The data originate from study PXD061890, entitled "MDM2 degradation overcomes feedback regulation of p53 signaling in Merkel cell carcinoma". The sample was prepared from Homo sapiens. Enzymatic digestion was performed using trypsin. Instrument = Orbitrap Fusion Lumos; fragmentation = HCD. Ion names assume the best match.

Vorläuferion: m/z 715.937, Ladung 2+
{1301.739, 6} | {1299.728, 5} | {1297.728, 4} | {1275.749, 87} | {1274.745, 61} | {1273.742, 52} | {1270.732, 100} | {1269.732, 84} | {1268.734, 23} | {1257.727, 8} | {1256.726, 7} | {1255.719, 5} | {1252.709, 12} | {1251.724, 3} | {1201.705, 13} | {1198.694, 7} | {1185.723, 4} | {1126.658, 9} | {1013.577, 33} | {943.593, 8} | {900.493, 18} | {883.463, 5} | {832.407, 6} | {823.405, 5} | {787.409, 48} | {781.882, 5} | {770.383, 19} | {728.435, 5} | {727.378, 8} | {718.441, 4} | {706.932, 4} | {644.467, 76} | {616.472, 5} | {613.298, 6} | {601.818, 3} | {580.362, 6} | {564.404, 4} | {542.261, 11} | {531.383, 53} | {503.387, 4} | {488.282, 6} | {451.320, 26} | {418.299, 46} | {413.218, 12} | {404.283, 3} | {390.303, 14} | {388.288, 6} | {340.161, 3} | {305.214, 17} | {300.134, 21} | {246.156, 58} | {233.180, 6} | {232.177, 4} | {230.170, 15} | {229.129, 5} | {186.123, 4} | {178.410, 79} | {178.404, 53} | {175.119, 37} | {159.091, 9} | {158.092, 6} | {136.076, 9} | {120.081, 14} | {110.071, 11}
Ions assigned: 175.119: y1+ | 246.156: y2+ | 488.282: y4+ | 787.409: y6+ | 900.493: y7+ | 1013.577: y8+ | 418.299: b1+ | 531.383: b2+ | 644.467: b3+ | 943.593: b5+ | 1185.723: b7+ | 158.092: y1-NH3+ | 229.129: y2-NH3+ | 770.383: y6-NH3+ | 883.463: y7-NH3+ | 390.303: a1+ | 503.387: a2+ | 616.472: a3+ | 706.932: precursor-H2O++ | 413.218: int(LPW[Oxidation]) | 542.261: int(PW[Oxidation]LE) | 613.298: int(PW[Oxidation]LEA) | 159.091: imm W | 305.214: tag ion
Interpretation: [TMTpro]-LLLPW[Oxidation]LEAR
Probability: 0.60
Other candidates: [TMTpro]-LLLP[Oxidation]WLEAR 0.10
The doubt is over which residue is modified.
Observed mass: 1429.859 Da